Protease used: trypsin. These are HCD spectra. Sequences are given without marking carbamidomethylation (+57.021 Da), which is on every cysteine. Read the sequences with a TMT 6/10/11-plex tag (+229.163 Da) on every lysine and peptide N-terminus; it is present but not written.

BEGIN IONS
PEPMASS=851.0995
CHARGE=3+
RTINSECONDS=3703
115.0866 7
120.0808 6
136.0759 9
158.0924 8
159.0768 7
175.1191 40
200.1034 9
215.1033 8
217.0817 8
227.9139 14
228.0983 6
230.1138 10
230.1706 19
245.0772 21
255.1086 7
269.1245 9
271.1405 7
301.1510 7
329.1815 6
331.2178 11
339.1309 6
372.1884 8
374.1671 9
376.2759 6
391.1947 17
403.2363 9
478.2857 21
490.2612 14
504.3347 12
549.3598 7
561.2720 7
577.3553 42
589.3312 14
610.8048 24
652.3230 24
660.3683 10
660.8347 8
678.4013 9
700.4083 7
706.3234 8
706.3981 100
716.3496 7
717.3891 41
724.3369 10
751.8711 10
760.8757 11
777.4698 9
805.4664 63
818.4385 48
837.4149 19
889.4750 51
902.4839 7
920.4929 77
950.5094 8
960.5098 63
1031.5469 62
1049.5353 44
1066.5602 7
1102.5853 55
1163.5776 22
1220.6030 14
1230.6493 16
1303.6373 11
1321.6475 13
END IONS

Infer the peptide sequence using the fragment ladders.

Precursor record: m/z 851.0995 | charge 3+ | neutral mass 2550.277 Da.

y series, read from the C-terminus, starting from water plus a proton (19.018):
y1 175.1191: +156.1013 = R
y3 391.1947: +216.0756 = a mass that would fit D + T, or E + S
y4 490.2612: +99.0665 = V
y5 589.3312: +99.0700 = V
y6 660.3683: +71.0371 = A
y7 717.3891: +57.0208 = G
y8 818.4385: +101.0494 = T
y9 889.4750: +71.0365 = A
y10 960.5098: +71.0348 = A
y11 1031.5469: +71.0371 = A
y12 1102.5853: +71.0384 = A
y13 1230.6493: +128.0640 = Q
Subtract the last y ion from the whole peptide (MH+): 1320.63 = a gap of unknown composition

b ladder from the N-terminus, baseline proton = 1.007:
b1 331.2178: +330.2105 = T with the terminal +229.16
b2 478.2857: +147.0679 = F
b3 577.3553: +99.0696 = V
b4 706.3981: +129.0428 = E
b5 805.4664: +99.0683 = V
b6 920.4929: +115.0265 = D
b7 1049.5353: +129.0424 = E
b8 1163.5776: +114.0423 = N
b9 1220.6030: +57.0254 = G
b10 1321.6475: +101.0445 = T

From these steps alone: TFVEVDENGTQAAAATGAVV[gap 216.0756]R.

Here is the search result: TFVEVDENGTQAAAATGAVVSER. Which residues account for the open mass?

216.0756 Da is SE, whose residues add up to 216.075.
The peptide's calculated mass is 2550.276 Da.

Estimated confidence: 99%
Peak annotations:
706.3981: b4
920.4929: b6
805.4664: b5
960.5098: y10
1031.5469: y11
1102.5853: y12
889.4750: y9
818.4385: y8
1049.5353: b7
577.3553: b3
717.3891: y7
175.1191: y1
1163.5776: b8
478.2857: b2
245.0772: int(DE)
230.1706: intact tag
391.1947: y3
1230.6493: y13
490.2612: y4
589.3312: y5
1220.6030: b9
1321.6475: b10
1303.6373: b10-H2O
331.2178: b1
230.1138: int(TQ)
660.3683: y6
200.1034: int(QA)
777.4698: a5
374.1671: y3-NH3
678.4013: a4
158.0924: y1-NH3
217.0817: int(SE)
372.1884: int(TQAA)
215.1033: int(VD)
271.1405: int(QAA)
549.3598: a3
902.4839: b6-H2O
301.1510: int(TQA)
159.0768: int(GT)
329.1815: int(TGAV)
120.0808: imm F